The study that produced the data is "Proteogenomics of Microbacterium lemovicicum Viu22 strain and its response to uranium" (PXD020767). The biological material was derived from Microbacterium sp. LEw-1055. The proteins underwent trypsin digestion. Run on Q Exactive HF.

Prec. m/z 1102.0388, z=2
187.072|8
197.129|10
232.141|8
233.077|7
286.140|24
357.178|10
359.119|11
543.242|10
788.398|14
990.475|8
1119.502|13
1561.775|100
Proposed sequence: ALGDADVPVFVESDQEWLGR 0.90
Formula: C98H147N25O33 | Calculated mass: 2202.0593 Da | Precursor error: +1.7 ppm | Explained intensity: 97% | Bonds covered: 7 of 19 | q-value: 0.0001 | Precursor neutral mass: 2202.063 Da | Stretches of unproven order: A1-D4, A5-D6, P8-V11, S13-D14, Q15-L18, G19-R20
Annotation: 232.14: y2 +GR | 788.40: y6 | 990.48: y8 +SD | 1119.50: y9 +E | 1561.78: y13 | 357.18: b4 | 543.24: b6 +AD | 187.07: int DA | 197.13: int VP | 286.14: int LGD | 359.12: int GDAD